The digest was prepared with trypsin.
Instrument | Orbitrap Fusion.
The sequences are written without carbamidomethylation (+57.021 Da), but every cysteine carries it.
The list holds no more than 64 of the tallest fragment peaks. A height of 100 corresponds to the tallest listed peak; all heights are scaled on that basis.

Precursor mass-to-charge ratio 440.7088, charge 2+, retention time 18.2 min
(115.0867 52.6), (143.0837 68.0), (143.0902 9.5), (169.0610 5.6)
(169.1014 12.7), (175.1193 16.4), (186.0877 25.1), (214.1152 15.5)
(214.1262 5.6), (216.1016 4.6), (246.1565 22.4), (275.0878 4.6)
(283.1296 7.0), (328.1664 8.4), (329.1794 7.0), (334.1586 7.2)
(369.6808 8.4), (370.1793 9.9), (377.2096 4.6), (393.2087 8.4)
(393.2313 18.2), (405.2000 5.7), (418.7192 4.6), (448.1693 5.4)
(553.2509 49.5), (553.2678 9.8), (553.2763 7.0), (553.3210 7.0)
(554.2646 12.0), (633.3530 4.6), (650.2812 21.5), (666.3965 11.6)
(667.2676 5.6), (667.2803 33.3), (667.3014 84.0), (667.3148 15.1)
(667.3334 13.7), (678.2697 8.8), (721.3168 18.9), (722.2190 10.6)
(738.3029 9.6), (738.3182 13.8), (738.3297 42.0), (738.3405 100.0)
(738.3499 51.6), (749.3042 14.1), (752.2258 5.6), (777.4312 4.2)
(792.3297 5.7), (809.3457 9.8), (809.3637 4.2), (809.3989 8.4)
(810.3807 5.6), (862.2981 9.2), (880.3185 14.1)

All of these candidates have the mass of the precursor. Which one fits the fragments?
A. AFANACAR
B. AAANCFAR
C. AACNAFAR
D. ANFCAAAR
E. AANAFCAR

B, AAANCFAR. b and y ions with a match: 3 for A, 11 for B, 6 for C, 4 for D and 7 for E.

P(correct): 0.99
Peak assignments: 738.3405 = y6 | 667.3014 = y5 | 143.0837 = b2 | 115.0867 = a2 | 553.2509 = y4 | 186.0877 = int AN | 246.1565 = y2 | 650.2812 = y5-NH3 | 721.3168 = y6-NH3 | 393.2313 = y3 | 175.1193 = y1 | 214.1152 = b3 | 328.1664 = b4 | 334.1586 = y5^2 | 809.3637 = y7